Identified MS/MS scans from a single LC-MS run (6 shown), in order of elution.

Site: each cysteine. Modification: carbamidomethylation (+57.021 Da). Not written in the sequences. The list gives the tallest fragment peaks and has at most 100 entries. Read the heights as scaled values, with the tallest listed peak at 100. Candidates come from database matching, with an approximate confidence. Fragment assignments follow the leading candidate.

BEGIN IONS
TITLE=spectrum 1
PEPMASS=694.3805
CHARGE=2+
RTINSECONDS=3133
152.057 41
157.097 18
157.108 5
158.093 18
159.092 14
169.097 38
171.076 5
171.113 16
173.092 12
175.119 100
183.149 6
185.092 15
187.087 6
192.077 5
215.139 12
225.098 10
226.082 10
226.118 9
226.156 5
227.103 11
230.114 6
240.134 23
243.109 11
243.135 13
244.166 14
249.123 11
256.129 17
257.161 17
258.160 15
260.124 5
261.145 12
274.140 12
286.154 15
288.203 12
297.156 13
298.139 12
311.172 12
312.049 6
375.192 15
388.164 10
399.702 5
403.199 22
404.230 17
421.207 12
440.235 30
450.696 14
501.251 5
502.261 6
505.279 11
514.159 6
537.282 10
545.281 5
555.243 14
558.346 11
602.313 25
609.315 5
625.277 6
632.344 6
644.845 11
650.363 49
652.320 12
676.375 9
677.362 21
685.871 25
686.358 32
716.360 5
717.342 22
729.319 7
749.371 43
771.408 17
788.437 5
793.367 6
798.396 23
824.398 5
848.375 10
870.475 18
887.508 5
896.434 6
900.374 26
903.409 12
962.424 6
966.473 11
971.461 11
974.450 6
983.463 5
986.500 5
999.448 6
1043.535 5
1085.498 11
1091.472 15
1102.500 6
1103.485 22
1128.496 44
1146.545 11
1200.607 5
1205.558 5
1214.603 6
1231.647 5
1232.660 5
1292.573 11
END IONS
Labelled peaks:
ion	m/z
y1 +R	175.12
y5	558.35
y7 +TE	788.44
y8 +V	887.51
y11++ +GCL	609.32
y12++ +A	644.85
b2 +VA	171.11
b4 +GC	388.16
b5 +L	501.25
b10	986.50
y1-H2O	157.11
y1-NH3	158.09
y7-NH3	771.41
y8-NH3	870.48
y11-NH3	1200.61
parent-NH3++	685.87
Ranking:
1. VAGCLVTEGVARR	0.99
Calculated mass: 1386.7402 Da | Bonds covered: 8 of 12
Probable second peptide in the scan: QNYSFPPDHGAR (2+), giving b2 243.11, y4 440.24, y6 652.32, y7 749.37, y8 896.43, y9 983.46

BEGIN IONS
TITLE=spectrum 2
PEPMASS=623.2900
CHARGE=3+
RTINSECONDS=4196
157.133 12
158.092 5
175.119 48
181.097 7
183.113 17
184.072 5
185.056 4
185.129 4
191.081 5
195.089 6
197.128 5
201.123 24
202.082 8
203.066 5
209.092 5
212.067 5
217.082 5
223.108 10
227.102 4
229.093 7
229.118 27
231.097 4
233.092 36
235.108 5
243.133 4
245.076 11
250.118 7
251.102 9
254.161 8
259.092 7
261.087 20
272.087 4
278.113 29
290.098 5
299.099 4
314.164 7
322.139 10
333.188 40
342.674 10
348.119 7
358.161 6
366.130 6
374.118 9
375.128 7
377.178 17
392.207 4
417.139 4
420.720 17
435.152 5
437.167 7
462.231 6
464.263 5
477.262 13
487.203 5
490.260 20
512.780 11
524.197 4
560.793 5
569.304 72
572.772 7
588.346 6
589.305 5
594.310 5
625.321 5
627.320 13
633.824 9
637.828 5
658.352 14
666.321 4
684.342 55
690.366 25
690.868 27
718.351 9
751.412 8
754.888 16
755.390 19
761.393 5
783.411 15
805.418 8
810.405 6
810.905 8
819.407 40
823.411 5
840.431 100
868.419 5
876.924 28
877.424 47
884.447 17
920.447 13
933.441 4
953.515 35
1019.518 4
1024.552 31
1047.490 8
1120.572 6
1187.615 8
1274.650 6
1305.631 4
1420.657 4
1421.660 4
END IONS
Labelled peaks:
ion	m/z
y1 +R	175.12
y3 +SD	377.18
y4 +L	490.26
y5 +H	627.32
y5++	314.16
y6 +G	684.34
y6++	342.67
y7 +V	783.41
y7++	392.21
y8 +G	840.43
y8++	420.72
y9 +I	953.52
y9++	477.26
y10 +A	1024.55
y10++	512.78
y11 +Y	1187.62
y11++	594.31
y12 +S	1274.65
y12++	637.83
b2 +YN	278.11
y1-NH3	158.09
y8-NH3	823.41
b2-NH3	261.09
b3-NH3	375.13
a2	250.12
SDS-H2O internal	272.09
SDS internal	290.10
SYA internal	322.14
DSY-H2O internal	348.12
DSY internal	366.13
DSYA internal	437.17
Ranking:
1. YNNSDSYAIGVGHLSDR	0.99
Calculated mass: 1866.8497 Da | Bonds covered: 12 of 16
Probable second peptide in the scan: LDEELEPRPEPLDSAR (3+), giving b2 229.12, y3 333.19, b3 358.16, b4 487.20, y6 658.35, y8 884.45, b11 1305.63

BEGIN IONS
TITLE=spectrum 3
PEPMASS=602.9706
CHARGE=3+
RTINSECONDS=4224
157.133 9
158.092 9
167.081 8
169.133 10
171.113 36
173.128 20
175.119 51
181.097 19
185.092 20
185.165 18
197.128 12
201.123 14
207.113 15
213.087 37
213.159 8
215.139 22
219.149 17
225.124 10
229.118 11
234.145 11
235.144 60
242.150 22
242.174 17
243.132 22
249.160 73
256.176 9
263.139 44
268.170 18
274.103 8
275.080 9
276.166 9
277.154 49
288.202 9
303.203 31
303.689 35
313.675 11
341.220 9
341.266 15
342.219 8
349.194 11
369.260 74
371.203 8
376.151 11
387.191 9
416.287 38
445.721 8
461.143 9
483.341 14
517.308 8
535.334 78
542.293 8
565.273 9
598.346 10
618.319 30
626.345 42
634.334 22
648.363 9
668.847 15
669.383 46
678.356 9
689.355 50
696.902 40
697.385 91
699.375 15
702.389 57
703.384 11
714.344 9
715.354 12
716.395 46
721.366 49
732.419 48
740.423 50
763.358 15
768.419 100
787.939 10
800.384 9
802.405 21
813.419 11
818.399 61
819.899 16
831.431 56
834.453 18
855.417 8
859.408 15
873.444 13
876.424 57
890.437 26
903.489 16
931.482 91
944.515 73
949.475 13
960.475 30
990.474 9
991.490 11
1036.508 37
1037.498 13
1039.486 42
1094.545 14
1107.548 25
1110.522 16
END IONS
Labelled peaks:
ion	m/z
y3 +GVK	303.20
y4 +L	416.29
y7 +NGE	716.40
y8 +C	876.42
y9 +Y	1039.49
y10 +A	1110.52
b2 +RV	256.18
b3 +L	369.26
b5 +PC	626.35
b5++	313.68
b6 +A	697.39
b6++	349.19
b7 +A	768.42
b8 +Y	931.48
a3	341.27
a5	598.35
a6	669.38
a7	740.42
a8	903.49
CNGE internal	461.14
Ranking:
1. RVLPCAAYCNGELGVK	0.99
Calculated mass: 1805.8917 Da | Bonds covered: 9 of 15

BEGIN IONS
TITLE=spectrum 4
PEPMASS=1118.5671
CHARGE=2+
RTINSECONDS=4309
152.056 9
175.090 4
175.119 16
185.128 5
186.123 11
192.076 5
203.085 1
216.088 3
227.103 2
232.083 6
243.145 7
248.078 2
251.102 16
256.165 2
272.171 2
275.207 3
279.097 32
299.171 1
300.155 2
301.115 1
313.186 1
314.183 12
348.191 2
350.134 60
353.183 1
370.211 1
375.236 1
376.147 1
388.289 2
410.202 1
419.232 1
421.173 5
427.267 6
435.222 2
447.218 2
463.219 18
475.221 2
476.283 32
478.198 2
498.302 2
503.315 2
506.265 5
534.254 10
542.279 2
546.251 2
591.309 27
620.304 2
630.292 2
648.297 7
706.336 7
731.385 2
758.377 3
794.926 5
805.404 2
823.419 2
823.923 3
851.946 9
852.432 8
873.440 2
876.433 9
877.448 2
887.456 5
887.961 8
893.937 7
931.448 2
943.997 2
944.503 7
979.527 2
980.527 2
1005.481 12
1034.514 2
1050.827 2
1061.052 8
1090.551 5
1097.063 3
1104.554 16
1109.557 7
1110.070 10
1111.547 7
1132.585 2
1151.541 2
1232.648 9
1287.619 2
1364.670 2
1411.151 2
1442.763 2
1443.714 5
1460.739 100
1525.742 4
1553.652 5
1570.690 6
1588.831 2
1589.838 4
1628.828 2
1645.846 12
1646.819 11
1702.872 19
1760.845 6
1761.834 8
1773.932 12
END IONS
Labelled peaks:
ion	m/z
y1 +R	175.12
y3 +TV	375.24
y4 +T	476.28
y5 +D	591.31
y6 +D	706.34
y7 +V	805.40
y8 +A	876.43
y9 +E	1005.48
y10 +V	1104.55
y11 +K	1232.65
y13 +PM	1460.74
y14 +K	1588.83
y14++	794.93
y16 +GG	1702.87
y16++	851.95
y17 +A	1773.93
y17++	887.46
y18++ +L	944.00
y19++ +A	979.53
y20++ +Y	1061.05
b2 +DY	279.10
b3 +A	350.13
b4 +L	463.22
b5 +A	534.25
b7 +GG	648.30
b9 +KP	873.44
b11 +MK	1132.59
b16	1645.85
b16++	823.42
b17 +D	1760.85
b18++ +T	931.45
y13-NH3	1443.71
b7-H2O	630.29
b8-H2O	758.38
a2	251.10
a4	435.22
a7	620.30
parent-H2O++	1109.56
AL internal	185.13
GK internal	186.12
GGK internal	243.15
ALA internal	256.17
LAGG internal	299.17
VEA internal	300.16
ALAG internal	313.19
AGGK internal	314.18
YAL internal	348.19
b16++ M+1	823.92
y17++ M+1	887.96
y14 M+1	1589.84
b17 M+1	1761.83
Ranking:
1. DYALAGGKPMKVEAVDDTTVR	0.99
Calculated mass: 2235.1205 Da | Bonds covered: 18 of 20

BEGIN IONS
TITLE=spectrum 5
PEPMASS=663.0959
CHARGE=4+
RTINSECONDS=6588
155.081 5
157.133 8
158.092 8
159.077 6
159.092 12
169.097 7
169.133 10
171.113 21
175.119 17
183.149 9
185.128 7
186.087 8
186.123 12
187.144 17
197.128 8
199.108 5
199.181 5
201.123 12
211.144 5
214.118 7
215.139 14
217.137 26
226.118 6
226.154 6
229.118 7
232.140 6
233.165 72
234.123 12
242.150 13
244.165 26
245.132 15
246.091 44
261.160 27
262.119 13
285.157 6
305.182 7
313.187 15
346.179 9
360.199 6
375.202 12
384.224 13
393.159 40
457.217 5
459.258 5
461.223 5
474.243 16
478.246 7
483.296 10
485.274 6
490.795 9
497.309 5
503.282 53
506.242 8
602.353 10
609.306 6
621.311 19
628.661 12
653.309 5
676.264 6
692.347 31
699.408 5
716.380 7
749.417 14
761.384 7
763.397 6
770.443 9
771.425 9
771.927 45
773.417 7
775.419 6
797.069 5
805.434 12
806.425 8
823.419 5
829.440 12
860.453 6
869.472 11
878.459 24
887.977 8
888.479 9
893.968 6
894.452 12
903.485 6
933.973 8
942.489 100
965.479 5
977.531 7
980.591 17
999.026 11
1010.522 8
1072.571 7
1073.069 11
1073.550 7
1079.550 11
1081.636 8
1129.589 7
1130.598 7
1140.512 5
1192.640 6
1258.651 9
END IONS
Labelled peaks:
ion	m/z
y1 +R	175.12
y2 +G	232.14
y3 +Q	360.20
y4 +N	474.24
y5 +F	621.31
y6 +A	692.35
y7 +I	805.43
y11	1258.65
y13++ +KR	771.93
y14++ +D	829.44
y15++ +E	893.97
y16++ +P	942.49
y16+++	628.66
y17++ +L	999.03
y18++ +F	1072.57
y19++ +N	1129.59
y20+++ +M	797.07
b2 +FL	261.16
b4 +MN	506.24
b5 +F	653.31
y1-NH3	158.09
y4-NH3	457.22
y16-NH3++	933.97
b10-H2O++	609.31
b18-H2O++	1079.55
a2	233.17
a4	478.25
NFL internal	375.20
MNF internal	393.16
y18++ M+1	1073.07
Ranking:
1. FLMNFLPEDKRPQEVIAFNQGR	0.99
Calculated mass: 2648.3533 Da | Bonds covered: 16 of 21

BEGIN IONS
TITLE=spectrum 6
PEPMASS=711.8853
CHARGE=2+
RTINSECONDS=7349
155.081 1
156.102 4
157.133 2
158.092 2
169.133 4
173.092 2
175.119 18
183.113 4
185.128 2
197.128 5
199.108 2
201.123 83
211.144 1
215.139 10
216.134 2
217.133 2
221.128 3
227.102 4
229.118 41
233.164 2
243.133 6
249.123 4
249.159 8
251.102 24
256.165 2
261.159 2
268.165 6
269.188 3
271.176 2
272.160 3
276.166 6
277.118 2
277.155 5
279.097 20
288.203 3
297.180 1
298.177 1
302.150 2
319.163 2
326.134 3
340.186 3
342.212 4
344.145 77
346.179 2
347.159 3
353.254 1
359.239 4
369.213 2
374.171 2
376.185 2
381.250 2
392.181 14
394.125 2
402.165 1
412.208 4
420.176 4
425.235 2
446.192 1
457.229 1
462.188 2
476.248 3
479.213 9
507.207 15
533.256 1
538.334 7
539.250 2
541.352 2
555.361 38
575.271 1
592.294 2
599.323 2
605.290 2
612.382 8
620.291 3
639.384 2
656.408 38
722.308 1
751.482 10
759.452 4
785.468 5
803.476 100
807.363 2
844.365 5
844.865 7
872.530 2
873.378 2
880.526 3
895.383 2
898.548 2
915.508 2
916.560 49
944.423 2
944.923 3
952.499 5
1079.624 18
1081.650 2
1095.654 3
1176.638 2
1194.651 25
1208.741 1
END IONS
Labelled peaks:
ion	m/z
y1 +R	175.12
y2 +L	288.20
y3 +A	359.24
y5 +PV	555.36
y6 +T	656.41
y7 +F	803.48
y8 +L	916.56
y9 +Y	1079.62
y10 +D	1194.65
b2 +DI	229.12
b3 +D	344.15
b4 +Y	507.21
b5 +L	620.29
y1-NH3	158.09
y2-NH3	271.18
y3-NH3	342.21
y5-NH3	538.33
y6-NH3	639.38
y7-H2O	785.47
y8-H2O	898.55
y10-H2O	1176.64
b3-H2O	326.13
a2	201.12
a4	479.21
a5	592.29
AL-CO internal	157.13
PV-CO internal	169.13
AL internal	185.13
PV internal	197.13
TP internal	199.11
FT-CO internal	221.13
LF-CO internal	233.16
FT internal	249.12
YL-CO internal	249.16
DY-CO internal	251.10
LF internal	261.16
PVA internal	268.17
YL internal	277.16
DY internal	279.10
TPV internal	298.18
TPVA internal	369.21
PVAL internal	381.25
IDY internal	392.18
DYLF internal	539.25
Ranking:
1. DIDYLFTPVALR	0.99
Calculated mass: 1421.7555 Da | Bonds covered: 9 of 11
Probable second peptide in the scan: ATFENPGDHVLLPEIISKEPLGPLVR (4+), giving b2 173.09, y7 751.48, y8 880.53, y10 1095.65, y11 1208.74

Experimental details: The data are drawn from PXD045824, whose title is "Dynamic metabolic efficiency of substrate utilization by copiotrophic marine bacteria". The study's record names Alteromonas macleodii and Ruegeria pomeroyi DSS-3. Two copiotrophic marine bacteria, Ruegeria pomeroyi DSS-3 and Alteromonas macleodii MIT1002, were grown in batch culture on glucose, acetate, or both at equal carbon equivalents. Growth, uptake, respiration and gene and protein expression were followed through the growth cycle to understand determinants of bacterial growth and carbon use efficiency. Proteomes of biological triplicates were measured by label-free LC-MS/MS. Sample conditions: strain: DSS-3; material: cells; medium: glucose + acetate. The protease used was trypsin. Mass spectrometer: Orbitrap Fusion.